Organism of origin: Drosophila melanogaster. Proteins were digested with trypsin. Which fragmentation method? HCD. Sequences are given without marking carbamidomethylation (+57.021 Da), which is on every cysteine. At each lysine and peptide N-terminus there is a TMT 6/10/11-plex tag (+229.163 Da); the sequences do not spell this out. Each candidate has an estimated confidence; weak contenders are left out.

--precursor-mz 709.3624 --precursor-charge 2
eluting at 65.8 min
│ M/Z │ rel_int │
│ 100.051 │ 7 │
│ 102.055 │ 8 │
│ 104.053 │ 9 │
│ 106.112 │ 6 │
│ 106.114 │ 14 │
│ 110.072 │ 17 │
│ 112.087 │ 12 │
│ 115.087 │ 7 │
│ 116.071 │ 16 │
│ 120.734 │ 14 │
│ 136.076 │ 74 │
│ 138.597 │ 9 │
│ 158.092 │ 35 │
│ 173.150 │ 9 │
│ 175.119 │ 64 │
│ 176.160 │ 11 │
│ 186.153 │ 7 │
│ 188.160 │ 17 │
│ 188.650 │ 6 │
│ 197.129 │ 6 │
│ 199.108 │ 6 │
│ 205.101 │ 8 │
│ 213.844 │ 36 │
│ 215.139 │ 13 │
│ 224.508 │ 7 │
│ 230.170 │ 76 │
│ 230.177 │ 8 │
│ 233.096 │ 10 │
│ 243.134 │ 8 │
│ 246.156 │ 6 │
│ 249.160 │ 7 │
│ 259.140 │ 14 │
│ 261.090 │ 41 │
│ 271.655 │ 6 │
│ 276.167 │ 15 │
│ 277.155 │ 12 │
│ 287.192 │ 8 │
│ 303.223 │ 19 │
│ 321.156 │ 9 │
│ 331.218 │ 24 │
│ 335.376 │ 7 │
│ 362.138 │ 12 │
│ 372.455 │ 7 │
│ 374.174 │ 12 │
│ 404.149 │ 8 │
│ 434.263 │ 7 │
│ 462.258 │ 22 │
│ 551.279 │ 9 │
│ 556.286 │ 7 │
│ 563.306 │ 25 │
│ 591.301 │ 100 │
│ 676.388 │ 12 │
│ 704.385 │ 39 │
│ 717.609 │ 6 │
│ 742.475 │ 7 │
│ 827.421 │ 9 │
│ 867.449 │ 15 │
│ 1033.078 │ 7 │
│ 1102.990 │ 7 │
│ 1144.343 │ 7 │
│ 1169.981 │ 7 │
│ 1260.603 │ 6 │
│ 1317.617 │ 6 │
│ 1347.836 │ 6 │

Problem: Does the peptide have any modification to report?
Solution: Nope.

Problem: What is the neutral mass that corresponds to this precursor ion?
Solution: That works out to 1416.710 Da: (m/z − 1.00728) × 2.

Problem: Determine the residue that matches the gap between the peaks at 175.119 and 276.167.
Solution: A gap of 101.048 fits threonine (T), residue mass 101.048.

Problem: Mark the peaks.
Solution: 102.055 imm(E), 104.053 imm(M), 112.087 imm(R-NH3), 136.076 imm(Y), 158.092 y1-NH3+, 175.119 y1+, 215.139 int. EI-CO, 230.170 tag ion, 233.096 int. ME-CO, 243.134 int. EI, 249.160 int. IY-CO, 259.140 y2-NH3+, 261.090 int. ME, 276.167 y2+, 277.155 int. IY, 303.223 a1+, 331.218 b1+, 374.174 int. MEI, 434.263 a2+, 462.258 b2+, 551.279 y5+, 563.306 a3+, 591.301 b3+, 676.388 a4+, 704.385 b4+, 827.421 y7+, 867.449 b5+

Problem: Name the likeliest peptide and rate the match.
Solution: TMEIYSSTTR
Match confidence: 0.99
Competing matches: none found

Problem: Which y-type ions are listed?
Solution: y1, y2, y5 and y7.

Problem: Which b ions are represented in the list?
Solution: b1, b2, b3, b4 and b5.

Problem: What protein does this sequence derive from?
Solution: Replication factor C subunit 2 (RfC4, P53034), residues 137 to 146.